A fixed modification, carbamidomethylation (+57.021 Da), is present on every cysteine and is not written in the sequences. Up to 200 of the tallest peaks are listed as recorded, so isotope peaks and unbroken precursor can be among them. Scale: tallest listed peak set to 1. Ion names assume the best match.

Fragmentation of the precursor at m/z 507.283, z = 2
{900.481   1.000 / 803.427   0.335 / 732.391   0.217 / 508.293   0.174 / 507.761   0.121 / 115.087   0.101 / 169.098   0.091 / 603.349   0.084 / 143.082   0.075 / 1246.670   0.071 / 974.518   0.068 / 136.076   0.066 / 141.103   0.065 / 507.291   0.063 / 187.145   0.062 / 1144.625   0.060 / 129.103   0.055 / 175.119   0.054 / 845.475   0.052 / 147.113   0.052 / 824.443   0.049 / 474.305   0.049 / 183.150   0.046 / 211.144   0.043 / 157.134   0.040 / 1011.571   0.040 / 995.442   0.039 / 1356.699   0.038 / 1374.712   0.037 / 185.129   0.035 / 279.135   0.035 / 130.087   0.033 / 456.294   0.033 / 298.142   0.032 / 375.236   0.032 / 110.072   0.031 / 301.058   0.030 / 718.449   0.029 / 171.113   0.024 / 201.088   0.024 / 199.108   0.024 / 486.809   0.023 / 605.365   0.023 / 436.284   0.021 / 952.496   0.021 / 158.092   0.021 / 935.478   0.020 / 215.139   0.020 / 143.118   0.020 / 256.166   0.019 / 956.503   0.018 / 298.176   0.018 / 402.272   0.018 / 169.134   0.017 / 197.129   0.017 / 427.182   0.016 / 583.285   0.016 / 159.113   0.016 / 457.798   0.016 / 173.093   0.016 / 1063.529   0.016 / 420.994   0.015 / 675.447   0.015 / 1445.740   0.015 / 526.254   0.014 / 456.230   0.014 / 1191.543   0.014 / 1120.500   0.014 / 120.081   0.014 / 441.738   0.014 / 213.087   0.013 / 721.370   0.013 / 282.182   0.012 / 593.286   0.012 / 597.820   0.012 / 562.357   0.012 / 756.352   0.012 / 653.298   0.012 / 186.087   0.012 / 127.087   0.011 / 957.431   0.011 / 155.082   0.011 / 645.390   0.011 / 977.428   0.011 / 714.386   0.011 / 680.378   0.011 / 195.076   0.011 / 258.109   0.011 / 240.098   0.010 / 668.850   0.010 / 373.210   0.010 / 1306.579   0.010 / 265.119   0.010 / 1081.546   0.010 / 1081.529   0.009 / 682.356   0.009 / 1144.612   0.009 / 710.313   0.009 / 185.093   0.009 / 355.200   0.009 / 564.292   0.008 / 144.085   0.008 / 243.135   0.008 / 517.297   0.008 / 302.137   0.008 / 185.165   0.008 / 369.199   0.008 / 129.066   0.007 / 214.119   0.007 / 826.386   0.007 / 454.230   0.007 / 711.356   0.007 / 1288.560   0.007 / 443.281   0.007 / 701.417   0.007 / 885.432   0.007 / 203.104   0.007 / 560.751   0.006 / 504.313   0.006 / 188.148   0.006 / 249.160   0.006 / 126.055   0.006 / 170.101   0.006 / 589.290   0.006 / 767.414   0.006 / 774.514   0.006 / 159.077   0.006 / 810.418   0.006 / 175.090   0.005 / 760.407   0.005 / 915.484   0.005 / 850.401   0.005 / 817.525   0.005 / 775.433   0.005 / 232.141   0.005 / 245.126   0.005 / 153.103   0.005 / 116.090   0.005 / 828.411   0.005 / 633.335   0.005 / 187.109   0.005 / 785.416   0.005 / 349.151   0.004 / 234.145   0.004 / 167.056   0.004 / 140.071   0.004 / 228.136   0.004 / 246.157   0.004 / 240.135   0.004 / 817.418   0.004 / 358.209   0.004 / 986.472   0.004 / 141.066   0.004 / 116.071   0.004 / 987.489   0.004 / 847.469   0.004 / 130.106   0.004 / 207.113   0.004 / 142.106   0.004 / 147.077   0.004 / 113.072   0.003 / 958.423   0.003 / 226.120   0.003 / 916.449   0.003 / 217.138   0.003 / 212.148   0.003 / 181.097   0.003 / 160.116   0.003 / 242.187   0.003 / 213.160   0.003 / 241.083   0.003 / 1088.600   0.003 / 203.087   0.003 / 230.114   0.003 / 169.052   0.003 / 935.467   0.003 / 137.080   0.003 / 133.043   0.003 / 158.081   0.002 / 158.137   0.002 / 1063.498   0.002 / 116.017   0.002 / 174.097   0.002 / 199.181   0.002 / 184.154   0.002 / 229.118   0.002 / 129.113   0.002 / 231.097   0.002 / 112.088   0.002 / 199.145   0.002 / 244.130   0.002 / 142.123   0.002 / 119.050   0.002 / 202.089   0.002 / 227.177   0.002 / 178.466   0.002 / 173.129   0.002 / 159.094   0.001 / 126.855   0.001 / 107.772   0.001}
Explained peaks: 175.119 = y1; 375.236 = y3; 474.305 = y4; 603.349 = y5; 732.391 = y6; 803.427 = y7; 900.481 = y8; 211.144 = b2; 282.182 = b3; 158.092 = y1-NH3; 358.209 = y3-NH3; 456.294 = y4-H2O; 714.386 = y6-H2O; 785.416 = y7-H2O; 441.738 = y8-H2O++; 183.150 = a2; 141.103 = int. PA-CO; 169.098 = int. PA; 173.093 = int. AE-CO; 201.088 = int. AE; 229.118 = int. EV; 298.142 = int. PAE; 427.182 = int. PAEE; 526.254 = int. PAEEV; 112.088 = imm R-NH3; 129.113 = imm R; 142.106 = int. PA-CO isotope; 159.094 = y1-NH3 isotope; 170.101 = int. PA isotope; 174.097 = int. AE-CO isotope; 184.154 = a2 isotope; 202.089 = int. AE isotope; 212.148 = b2 isotope
Assignment: IPAEEVTVR [0.99]
PTMs: none
Formula: C44H76N12O15
Intensity explained: 46%
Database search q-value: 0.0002
Source protein: Argininosuccinate synthase (argG, A0A7H8UCH7)
Taxon: Enterobacter cloacae
Precursor neutral mass: 1012.551 Da
Order not shown by the fragments: T7-V8

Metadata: The sample material stems from Enterobacter cloacae. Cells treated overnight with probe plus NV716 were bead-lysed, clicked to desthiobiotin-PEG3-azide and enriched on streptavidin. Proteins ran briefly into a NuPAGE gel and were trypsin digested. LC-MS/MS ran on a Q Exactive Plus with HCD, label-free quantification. Protein cleavage by trypsin. The mass spectrometer used for acquisition was Q Exactive Plus. Charge deconvolution was applied to those fragments whose charge was readable.